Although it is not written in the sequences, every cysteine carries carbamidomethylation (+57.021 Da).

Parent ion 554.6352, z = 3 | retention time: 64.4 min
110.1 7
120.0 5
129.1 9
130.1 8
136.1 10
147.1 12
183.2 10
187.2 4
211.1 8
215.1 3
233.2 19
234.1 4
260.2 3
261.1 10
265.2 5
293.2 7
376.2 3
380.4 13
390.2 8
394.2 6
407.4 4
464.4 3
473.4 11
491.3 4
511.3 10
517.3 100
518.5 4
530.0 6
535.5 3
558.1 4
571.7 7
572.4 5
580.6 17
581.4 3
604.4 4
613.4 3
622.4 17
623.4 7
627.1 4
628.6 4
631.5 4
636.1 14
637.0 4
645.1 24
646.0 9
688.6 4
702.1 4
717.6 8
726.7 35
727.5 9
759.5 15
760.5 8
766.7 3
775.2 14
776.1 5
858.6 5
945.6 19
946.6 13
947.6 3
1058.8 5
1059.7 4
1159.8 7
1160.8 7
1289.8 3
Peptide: LPYETISVHSQFLK
Confidence in the match: 99%
Modified residues: none; Calculated monoisotopic mass: 1660.8825 Da; Cleavages seen: 13 of 13; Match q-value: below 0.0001; Taxon: Toxoplasma gondii; Precursor neutral mass: 1660.884 Da
Interpreted peaks:
* 110.1 = immonium H
* 120.0 = immonium F
* 129.1 = y1-H2O+
* 136.1 = immonium Y
* 147.1 = y1+
* 183.2 = a2+
* 211.1 = b2+
* 260.2 = y2+
* 380.4 = y6++
* 390.2 = y3-NH3+
* 407.4 = y3+
* 473.4 = y8++
* 517.3 = y13+++ or y4-H2O+
* 530.0 = y9++
* 535.5 = y4+
* 580.6 = y10++
* 622.4 = y5+
* 623.4 = y5+ M+1
* 628.6 = b11++
* 636.1 = y11-H2O++
* 645.1 = y11++
* 702.1 = b12++
* 717.6 = b6+ or y12-H2O++
* 726.7 = y12++
* 759.5 = y6+
* 760.5 = y6+ M+1
* 775.2 = y13++
* 858.6 = y7+
* 945.6 = y8+
* 946.6 = y8+ M+1
* 1058.8 = y9+
* 1059.7 = y9+ M+1
* 1159.8 = y10+

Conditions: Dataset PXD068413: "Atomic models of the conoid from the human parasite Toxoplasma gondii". Taxonomy: Toxoplasma gondii. For digestion, trypsin was used. MS used: Orbitrap Eclipse. Low-resolution MS/MS; allow 0.5 m/z on fragment masses.